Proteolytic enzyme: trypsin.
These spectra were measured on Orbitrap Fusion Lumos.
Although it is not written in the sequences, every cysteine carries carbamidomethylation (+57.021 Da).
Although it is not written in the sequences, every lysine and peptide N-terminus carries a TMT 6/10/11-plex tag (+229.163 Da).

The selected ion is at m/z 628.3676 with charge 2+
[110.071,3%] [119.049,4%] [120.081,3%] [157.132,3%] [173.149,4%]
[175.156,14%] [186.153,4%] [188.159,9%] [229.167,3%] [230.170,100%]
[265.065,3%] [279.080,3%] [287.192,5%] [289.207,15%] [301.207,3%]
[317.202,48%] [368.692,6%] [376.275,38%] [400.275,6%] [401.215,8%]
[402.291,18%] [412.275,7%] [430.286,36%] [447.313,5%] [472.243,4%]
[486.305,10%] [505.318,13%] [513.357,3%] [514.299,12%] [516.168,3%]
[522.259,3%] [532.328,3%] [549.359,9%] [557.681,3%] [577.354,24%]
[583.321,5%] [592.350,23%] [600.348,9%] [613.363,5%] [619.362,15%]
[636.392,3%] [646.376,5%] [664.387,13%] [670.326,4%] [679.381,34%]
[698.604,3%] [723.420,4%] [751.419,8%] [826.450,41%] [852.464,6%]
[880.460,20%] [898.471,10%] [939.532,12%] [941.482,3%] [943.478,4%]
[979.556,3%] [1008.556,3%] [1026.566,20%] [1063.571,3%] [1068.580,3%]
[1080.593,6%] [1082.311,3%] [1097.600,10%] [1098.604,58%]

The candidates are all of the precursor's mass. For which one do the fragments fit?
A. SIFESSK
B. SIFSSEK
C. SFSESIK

The answer is SIFSSEK, option B.

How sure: 0.99
Identified fragments: 120.081 -> imm F, 230.170 -> intact tag, 289.207 -> a1+, 317.202 -> b1+, 376.275 -> y1+, 402.291 -> a2+, 412.275 -> b2-H2O+, 430.286 -> b2+, 505.318 -> y2+, 549.359 -> a3+, 577.354 -> b3+, 592.350 -> y3+, 619.362 -> precursor-H2O++, 636.392 -> a4+, 646.376 -> b4-H2O+, 664.387 -> b4+, 679.381 -> y4+, 723.420 -> a5+, 751.419 -> b5+, 826.450 -> y5+, 852.464 -> a6+, 880.460 -> b6+, 939.532 -> y6+